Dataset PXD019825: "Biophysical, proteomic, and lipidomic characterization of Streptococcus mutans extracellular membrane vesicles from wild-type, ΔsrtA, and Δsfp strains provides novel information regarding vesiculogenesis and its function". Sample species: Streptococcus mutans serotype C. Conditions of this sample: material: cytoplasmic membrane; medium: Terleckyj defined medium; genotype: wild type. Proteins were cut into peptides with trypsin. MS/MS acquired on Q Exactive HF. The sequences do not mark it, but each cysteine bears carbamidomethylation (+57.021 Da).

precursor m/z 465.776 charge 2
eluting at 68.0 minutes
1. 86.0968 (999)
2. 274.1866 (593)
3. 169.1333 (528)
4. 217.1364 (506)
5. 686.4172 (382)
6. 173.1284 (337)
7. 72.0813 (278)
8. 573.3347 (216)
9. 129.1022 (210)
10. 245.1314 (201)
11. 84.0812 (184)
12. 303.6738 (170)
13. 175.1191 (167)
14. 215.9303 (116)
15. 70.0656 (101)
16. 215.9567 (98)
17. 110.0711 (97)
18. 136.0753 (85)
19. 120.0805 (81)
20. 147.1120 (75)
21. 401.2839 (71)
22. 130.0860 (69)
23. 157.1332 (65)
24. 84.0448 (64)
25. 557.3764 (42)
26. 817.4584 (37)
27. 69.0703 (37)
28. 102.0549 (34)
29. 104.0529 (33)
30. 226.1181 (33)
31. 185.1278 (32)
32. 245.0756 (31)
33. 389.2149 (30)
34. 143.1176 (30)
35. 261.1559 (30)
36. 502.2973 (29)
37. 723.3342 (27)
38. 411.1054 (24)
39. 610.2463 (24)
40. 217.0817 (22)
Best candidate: LMIALDVR
Assignment confidence: near certain
Modified residues: none
Precursor neutral mass: 929.537 Da
Matched peaks:
86.0968: imm(L/I)
274.1866: y2
217.1364: a2
686.4172: y6
72.0813: imm(V)
573.3347: y5
245.1314: b2
175.1191: y1
157.1332: internal IA-CO
817.4584: y7
104.0529: imm(M)
185.1278: internal IA
389.2149: y3
502.2973: y4